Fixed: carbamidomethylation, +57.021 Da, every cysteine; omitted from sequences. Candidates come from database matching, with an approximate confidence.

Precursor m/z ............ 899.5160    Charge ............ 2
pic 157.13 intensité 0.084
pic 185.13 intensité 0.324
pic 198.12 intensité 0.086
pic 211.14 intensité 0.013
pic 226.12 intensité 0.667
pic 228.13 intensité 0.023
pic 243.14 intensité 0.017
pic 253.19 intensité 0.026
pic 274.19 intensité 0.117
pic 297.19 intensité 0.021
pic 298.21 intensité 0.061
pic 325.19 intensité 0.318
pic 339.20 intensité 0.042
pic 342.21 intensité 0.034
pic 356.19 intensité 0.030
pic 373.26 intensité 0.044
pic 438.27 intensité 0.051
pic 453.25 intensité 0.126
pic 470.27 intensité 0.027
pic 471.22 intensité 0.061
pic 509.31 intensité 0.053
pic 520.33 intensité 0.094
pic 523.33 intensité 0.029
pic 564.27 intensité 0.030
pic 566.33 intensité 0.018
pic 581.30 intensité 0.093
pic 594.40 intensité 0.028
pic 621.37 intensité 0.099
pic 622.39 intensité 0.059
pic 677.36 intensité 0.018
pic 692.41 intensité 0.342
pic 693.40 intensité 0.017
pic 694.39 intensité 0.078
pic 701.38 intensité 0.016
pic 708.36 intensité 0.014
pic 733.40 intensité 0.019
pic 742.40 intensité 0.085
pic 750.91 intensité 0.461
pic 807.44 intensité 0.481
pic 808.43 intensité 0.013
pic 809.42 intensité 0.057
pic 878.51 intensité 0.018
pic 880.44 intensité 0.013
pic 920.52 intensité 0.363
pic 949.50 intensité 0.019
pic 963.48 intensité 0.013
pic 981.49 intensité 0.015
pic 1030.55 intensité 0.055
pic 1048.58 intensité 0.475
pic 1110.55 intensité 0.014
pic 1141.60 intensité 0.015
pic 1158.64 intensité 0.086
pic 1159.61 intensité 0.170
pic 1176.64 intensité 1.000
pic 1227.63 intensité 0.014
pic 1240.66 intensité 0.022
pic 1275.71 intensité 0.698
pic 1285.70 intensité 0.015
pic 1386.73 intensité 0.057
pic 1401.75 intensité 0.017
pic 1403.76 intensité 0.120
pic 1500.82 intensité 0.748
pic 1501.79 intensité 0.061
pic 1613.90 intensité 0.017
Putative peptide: LALPQVQQIDATFVRV
Certainty: 99%
Modifications: none
Molecular formula: C82H136N22O23
Monoisotopic mass: 1797.0149 Da
Share of listed intensity explained: 90%
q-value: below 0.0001
Source protein: Protein phosphatase 1 regulatory subunit 7 (SMACR_04650, A0A8S8ZHM9)
Protein positions: 320-335
Protein's organism: Sordaria macrospora
Fragment matches:
a2	157.13
b2	185.13
int PQ-CO	198.12
int LP	211.14
int PQ	226.12
int QV	228.13
y2	274.19
b3	298.21
int PQV	325.19
int LPQ	339.20
int QVQ	356.19
y3	373.26
int LPQV	438.27
int PQVQ	453.25
y4	520.33
b5	523.33
int PQVQQ	581.30
a6	594.40
y5	621.37
b6	622.39
y6	692.41
int PQVQQI	694.39
y13-NH3++	742.40
y13++	750.91
y7	807.44
b8	878.51
y8	920.52
y9	1048.58
y10-NH3	1159.61
y10	1176.64
y11	1275.71
y12-NH3	1386.73
y12	1403.76
y13	1500.82
y14	1613.90

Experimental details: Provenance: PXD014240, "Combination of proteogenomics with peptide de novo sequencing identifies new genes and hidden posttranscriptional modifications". Organism(s): Sordaria macrospora. Conditions of this sample: strain: R19027 (wild type); genotype: wild type; genome: PRJNA391581; material: mycelium; time: 7 days; medium: BMM liquid medium; method: trypsin digestion, pH 8. The sample was digested using trypsin.